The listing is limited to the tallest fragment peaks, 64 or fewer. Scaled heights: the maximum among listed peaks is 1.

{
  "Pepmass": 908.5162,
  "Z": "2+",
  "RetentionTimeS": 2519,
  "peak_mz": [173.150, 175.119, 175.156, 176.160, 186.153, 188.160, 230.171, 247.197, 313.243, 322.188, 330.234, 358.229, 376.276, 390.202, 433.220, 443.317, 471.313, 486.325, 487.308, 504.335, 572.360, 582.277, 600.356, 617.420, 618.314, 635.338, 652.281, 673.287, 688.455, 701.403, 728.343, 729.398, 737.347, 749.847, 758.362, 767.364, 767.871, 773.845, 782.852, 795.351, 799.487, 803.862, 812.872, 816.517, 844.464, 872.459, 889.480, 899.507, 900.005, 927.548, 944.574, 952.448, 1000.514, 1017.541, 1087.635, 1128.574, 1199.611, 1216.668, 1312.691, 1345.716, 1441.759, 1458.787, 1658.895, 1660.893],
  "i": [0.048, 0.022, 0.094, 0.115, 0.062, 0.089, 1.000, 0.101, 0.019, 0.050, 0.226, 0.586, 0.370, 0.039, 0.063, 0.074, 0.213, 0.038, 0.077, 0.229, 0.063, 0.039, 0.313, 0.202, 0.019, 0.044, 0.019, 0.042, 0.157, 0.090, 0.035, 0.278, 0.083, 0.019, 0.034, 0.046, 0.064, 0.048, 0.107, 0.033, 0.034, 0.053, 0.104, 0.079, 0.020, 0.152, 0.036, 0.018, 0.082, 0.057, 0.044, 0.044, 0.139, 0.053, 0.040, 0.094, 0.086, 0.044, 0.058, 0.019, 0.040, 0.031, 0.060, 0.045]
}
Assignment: (tmt)-QLEEE(me)QQALQK(tmt) (0.90)
Elemental formula: C73[13C]8H136N18[15N]2O26; Monoisotopic mass: 1815.0144 Da; Share of listed intensity explained: 73%; Protein match: Tropomyosin beta chain (Tpm2, P58774); Location: 38-48; Species: Mus musculus
Ion assignments: cleaved tag 230.171, a1 330.234, b1 358.229, y1 376.276, a2 443.317, b2 471.313, y2-H2O 486.325, y2-NH3 487.308, y2 504.335, a3 572.360, b3 600.356, y3 617.420, y4 688.455, a4 701.403, b4 729.398, y5-NH3 799.487, y5 816.517, a5 844.464, b5 872.459, precursor-H2O^2 899.507, precursor-NH3^2 900.005, y6-NH3 927.548, y6 944.574, b6 1000.514, y7 1087.635, b7 1128.574, b8 1199.611, y8 1216.668, b9 1312.691, y9 1345.716

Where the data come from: Species sampled: Mus musculus. The sample: strain: C57BL/6 background; material: tibialis anterior muscle; health: mixed: healthy and Duchenne muscular dystrophy models; multiplexed genotypes: wild type, mdx, mdx52 (3 mice each); fraction: IEF fraction 49. The digesting enzyme was trypsin. Instrument = Q Exactive; fragmentation = HCD.